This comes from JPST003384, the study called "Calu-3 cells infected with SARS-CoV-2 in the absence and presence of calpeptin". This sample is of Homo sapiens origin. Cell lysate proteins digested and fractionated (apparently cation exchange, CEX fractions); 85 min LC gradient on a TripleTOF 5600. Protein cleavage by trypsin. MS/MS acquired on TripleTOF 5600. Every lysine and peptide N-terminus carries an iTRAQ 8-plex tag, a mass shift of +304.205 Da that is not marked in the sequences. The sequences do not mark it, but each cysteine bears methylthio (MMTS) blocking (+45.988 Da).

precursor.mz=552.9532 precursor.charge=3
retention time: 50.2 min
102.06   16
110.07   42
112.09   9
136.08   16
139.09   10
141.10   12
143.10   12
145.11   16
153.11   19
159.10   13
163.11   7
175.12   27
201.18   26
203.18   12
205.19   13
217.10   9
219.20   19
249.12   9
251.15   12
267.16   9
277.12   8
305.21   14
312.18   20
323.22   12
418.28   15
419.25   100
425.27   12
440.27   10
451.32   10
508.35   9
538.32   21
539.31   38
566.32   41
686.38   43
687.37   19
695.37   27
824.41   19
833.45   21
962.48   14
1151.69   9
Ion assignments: [(175.12, "y1 +R"), (312.18, "y2 +H"), (425.27, "y3 +L"), (539.31, "y4 +N"), (686.38, "y5 +F"), (833.45, "y6 +F"), (962.48, "y7 +E"), (419.25, "b1 +N"), (566.32, "b2 +F"), (695.37, "b3 +E"), (824.41, "b4 +E"), (538.32, "a2"), (249.12, "FE-CO internal"), (251.15, "LH internal"), (277.12, "FE internal"), (102.06, "imm. E"), (110.07, "imm. H"), (112.09, "imm. R-NH3")]
Sequence: NFEEFFNLHR
Est. probability: 0.99
Calculated monoisotopic mass: 1655.8363 Da | Bond coverage: 9 of 9 | Protein match: Interferon-induced GTP-binding protein Mx1 (MX1, P20591) | Location: 491-500 | Protein's organism: Homo sapiens | Neutral mass: 1655.838 Da